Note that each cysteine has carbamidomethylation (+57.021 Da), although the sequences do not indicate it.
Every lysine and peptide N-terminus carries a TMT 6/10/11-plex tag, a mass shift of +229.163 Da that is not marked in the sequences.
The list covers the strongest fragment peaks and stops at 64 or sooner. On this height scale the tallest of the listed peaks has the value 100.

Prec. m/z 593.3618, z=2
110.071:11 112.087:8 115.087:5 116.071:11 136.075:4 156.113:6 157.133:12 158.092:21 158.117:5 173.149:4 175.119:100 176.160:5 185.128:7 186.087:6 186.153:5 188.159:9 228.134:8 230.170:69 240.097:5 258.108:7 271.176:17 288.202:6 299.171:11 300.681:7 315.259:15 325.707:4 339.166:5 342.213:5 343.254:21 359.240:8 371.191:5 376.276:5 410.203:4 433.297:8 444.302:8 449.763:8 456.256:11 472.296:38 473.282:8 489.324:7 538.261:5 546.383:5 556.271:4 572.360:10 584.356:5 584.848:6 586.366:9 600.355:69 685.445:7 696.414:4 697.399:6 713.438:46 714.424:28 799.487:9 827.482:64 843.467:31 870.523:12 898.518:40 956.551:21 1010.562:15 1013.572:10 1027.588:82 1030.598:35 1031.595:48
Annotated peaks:
mz,ion
112.087,immonium R-NH3
157.133,internal AI-CO
158.092,y1-NH3
175.119,y1
185.128,internal AI
186.087,internal NA
228.134,internal LN
230.170,cleaved tag
258.108,internal Q[Deamidated]Q
271.176,y2-NH3
288.202,y2
299.171,internal LNA
315.259,a1
342.213,y3-NH3
343.254,b1
359.240,y3
371.191,internal Q[Deamidated]QL
444.302,a2
456.256,y4-NH3
472.296,b2
473.282,y4
572.360,a3
584.356,precursor-H2O^2
584.848,precursor-NH3^2
586.366,y5
600.355,b3
685.445,a4
696.414,b4-NH3
697.399,y6-NH3
713.438,b4
714.424,y6
799.487,a5
827.482,b5
843.467,y7
870.523,a6
898.518,b6
Best match: LQ[Deamidated]QLNAIR, probability 99%
Mods: deamidation on Q2
Elemental formula: C49[13C]4H93N14[15N]O15
Error: +0.9 ppm
Cleavages seen: 7 of 7
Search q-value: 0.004
Order taken from the database: none

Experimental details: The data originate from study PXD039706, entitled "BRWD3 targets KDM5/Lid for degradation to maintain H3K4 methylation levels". Origin (species): Drosophila melanogaster. The sample: material: embryos; time: 18-24 h after egg laying; extract: anti-HA immunoprecipitation; mixed conditions: BRWD3-HA IP and Oregon-R control IP, 3 replicates each. Enzyme: trypsin. The spectra come from Orbitrap Fusion, and fragmentation was by HCD.